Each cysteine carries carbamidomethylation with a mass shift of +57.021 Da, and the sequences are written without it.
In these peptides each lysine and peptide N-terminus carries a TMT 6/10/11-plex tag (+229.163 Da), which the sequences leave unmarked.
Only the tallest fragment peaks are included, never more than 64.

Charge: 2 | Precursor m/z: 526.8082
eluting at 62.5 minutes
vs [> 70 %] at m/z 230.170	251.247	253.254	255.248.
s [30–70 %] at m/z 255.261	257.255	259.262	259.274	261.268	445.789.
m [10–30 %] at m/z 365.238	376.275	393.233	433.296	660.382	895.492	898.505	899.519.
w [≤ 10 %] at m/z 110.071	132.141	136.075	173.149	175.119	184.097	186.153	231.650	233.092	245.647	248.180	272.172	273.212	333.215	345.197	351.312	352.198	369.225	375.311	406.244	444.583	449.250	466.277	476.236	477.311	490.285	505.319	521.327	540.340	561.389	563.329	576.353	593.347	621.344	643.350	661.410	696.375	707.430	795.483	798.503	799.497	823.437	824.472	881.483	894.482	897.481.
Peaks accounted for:
175.12 → y(1) +R
272.17 → y(2) +P
369.23 → y(3) +P
466.28 → y(4) +P
563.33 → y(5) +P
660.38 → y(6) +P
393.23 → b(1) +Y
490.29 → b(2) +P
352.20 → y(3)-NH3
449.25 → y(4)-NH3
643.35 → y(6)-NH3
365.24 → a(1)
136.08 → imm(Y)
230.17 → tag ion
Leading candidate: YPPPPPR (prob. 0.90)
Modified residues: only the fixed ones
Precursor error: +0.1 ppm
Intensity explained: 18%
Backbone bonds with an ion: 6 of 6
Protein's organism: Mytilus galloprovincialis
Order not shown by the fragments: none

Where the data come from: The biological material was derived from Mytilus galloprovincialis. Experimental condition: material: oocytes; multiplexed conditions: seawater control, DMSO 1.5 M, ethylene glycol 1.5 M, each cryoprotectant with flash freezing or monitored slow freezing; fraction: 3. Proteolytic enzyme: trypsin. Instrument | LTQ Orbitrap Elite.